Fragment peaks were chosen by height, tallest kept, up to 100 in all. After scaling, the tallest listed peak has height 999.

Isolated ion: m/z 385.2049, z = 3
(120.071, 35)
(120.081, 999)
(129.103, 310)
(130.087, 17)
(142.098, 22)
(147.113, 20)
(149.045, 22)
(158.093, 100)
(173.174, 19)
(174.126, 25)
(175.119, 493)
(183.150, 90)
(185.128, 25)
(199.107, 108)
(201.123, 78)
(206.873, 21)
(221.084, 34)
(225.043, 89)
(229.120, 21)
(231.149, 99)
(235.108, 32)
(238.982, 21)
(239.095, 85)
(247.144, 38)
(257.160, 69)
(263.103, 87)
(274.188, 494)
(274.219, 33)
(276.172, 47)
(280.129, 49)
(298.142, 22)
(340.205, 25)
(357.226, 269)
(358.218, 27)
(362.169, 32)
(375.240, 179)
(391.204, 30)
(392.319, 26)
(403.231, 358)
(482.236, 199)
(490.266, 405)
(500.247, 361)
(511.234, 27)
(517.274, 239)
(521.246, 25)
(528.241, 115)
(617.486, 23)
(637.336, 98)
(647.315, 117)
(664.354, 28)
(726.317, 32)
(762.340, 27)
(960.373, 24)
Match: KFVDFNEVR - 99%
Modified residues: none
Formula: C53H80N14O15
Calculated mass: 1152.5928 Da
Error: +0.1 ppm
Bond coverage: 7 of 8
Fragment matches:
y1	175.119
y2	274.188
y3	403.231
y4	517.274
b2	276.172
b3	375.240
b4	490.266
b5	637.336
y1-NH3	158.093
y2-NH3	257.160
y4-NH3	500.247
y5-NH3	647.315
y6-NH3	762.340
b3-H2O	357.226
b3-NH3	358.218
internal-EV-CO	201.123
internal-EV	229.120
internal-DF-CO	235.108
internal-FV	247.144
internal-DF	263.103
internal-FVD	362.169
imm F	120.081

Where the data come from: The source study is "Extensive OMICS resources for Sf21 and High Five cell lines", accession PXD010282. The study covers Spodoptera frugiperda and Trichoplusia ni. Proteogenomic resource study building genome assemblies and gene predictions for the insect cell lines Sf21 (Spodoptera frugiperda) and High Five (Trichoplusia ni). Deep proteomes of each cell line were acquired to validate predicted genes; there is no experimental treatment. Experimental condition: strain: High Five; material: cells; extract: tryptic peptides, high pH reversed-phase prefractionated; method: MaxQuant Andromeda peak list, HCD FTMS. Peptides were produced with trypsin as the protease. The software merged each recognised isotope cluster into one peak at charge 1.